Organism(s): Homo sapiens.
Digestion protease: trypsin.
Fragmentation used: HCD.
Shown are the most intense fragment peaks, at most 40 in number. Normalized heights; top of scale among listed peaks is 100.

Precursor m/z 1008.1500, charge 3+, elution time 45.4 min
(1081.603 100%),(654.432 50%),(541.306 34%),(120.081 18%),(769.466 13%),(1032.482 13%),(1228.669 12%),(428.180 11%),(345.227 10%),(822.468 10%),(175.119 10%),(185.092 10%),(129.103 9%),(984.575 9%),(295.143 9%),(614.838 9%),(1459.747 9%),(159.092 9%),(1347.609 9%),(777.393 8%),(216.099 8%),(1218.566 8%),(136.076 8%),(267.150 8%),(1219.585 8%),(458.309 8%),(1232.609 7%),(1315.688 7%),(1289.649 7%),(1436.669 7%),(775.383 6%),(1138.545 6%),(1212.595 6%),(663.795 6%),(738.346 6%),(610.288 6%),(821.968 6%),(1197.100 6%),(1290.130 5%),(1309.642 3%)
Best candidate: FFPSPAQEGAWESQGSSFPSQDPVLGLR picked at isotope +1
Estimated confidence: fair, 80%
Competing matches: FFPSPAQEGAWESQ(+0.98)GSSFPSQDPVLGLR (speculative, 10%)
From protein: Zinc finger protein 746 (ZNF746, Q6NUN9)
Position in protein: 319-346
Taxon: Homo sapiens
Peak labels under the best match:
(1081.603 100%) y10,(654.432 50%) y6,(541.306 34%) y10²⁺,(120.081 18%) immonium F,(769.466 13%) y7,(1032.482 13%) b10,(1228.669 12%) y11,(428.180 11%) PSQD internal,(345.227 10%) y3,(822.468 10%) ?,(175.119 10%) y1,(185.092 10%) PS internal,(129.103 9%) ?,(984.575 9%) ?,(295.143 9%) b2,(614.838 9%) y11²⁺,(1459.747 9%) y14,(159.092 9%) immonium W,(1347.609 9%) b12,(777.393 8%) ?,(216.099 8%) SQ internal,(1218.566 8%) b11,(136.076 8%) ?,(267.150 8%) a2,(1219.585 8%) ?,(458.309 8%) y4,(1232.609 7%) ?,(1315.688 7%) y12,(1289.649 7%) ?,(1436.669 7%) ?,(775.383 6%) b7,(1138.545 6%) ?,(1212.595 6%) ?,(663.795 6%) ?,(738.346 6%) ?,(610.288 6%) PSPAQE internal,(821.968 6%) ?,(1197.100 6%) ?,(1290.130 5%) ?,(1309.642 3%) ?